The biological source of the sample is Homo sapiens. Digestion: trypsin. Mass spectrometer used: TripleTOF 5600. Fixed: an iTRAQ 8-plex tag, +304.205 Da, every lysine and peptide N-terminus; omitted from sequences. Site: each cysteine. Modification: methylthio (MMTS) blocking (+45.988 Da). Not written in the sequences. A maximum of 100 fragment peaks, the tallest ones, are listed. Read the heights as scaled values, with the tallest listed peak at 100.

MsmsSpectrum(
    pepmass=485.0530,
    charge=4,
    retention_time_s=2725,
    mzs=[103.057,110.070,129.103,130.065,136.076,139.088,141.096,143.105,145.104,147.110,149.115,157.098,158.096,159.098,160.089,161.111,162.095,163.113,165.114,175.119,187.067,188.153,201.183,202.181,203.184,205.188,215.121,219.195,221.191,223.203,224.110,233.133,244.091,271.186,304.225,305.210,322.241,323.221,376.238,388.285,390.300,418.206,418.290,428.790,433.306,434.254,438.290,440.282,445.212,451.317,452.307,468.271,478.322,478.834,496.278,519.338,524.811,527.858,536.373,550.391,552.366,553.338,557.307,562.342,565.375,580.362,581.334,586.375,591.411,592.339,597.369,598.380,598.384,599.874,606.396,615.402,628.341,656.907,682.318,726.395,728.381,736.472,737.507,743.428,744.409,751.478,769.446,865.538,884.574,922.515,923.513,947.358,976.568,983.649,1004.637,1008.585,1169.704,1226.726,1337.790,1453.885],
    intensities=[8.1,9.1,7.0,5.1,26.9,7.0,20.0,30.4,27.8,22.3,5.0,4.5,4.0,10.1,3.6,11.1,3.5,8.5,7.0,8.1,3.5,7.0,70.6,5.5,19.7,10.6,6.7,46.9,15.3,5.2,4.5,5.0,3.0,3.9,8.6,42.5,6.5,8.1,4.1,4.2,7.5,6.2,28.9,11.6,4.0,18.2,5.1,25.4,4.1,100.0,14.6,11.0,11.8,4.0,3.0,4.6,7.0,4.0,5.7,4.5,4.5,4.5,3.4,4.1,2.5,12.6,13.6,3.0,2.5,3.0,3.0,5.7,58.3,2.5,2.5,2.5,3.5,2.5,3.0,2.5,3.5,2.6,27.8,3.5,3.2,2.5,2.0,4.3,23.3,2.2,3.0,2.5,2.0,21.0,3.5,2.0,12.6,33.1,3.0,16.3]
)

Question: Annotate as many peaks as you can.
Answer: 451.32: y1 +K | 598.38: y2 +F | 737.51: b1 +K | 884.57: b2 +F | 983.65: b3 +V | 1169.70: b5 +AD | 1226.73: b6 +G | 433.31: y1-H2O | 376.24: y4-NH3++ | 244.09: int ADG | 305.21: tag ion

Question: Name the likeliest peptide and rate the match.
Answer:
1. KFVADGIFK (very high, 99%)

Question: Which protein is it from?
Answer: Small ribosomal subunit protein uS3 (RPS3, P23396), residues 10 to 18.

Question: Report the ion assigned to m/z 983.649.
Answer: The ion at m/z 983.649 is b3, corresponding to the first 3 residues (KFV), charge 1+.

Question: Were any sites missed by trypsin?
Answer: 1 altogether: after K1.